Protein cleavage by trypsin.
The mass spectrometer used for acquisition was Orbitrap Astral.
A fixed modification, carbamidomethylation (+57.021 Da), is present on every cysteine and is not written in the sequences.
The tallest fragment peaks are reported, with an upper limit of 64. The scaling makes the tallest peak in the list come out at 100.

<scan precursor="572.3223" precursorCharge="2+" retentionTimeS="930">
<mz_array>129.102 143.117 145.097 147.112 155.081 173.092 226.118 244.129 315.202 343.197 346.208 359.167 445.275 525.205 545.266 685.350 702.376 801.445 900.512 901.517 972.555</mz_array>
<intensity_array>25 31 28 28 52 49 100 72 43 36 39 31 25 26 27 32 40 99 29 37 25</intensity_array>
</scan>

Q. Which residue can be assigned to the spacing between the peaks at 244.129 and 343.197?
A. Taking the difference yields 99.068, in agreement with valine (V), residue mass 99.068.

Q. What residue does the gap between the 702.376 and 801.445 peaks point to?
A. Spacing 99.069 -> valine (V), residue mass 99.068.

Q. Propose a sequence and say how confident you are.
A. ATAVVQEVAQK
Conf.: 99%

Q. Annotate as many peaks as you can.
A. y_1 (147.11), y_3 (346.21), y_4 (445.28), y_6 (702.38), y_7 (801.45), y_8 (900.51), b_2 (173.09), b_3 (244.13), b_4 (343.20), y_1-H2O (129.10), y_6-NH3 (685.35), b_2-H2O (155.08), b_3-H2O (226.12), a_2 (145.10), a_4 (315.20)

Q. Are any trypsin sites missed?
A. Zero missed sites.

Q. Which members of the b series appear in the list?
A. b2, b3 and b4.

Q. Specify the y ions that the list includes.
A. y1, y3, y4, y6, y7 and y8.

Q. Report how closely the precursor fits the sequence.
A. m/z calculated: 572.3220. Resulting error: +0.4 ppm.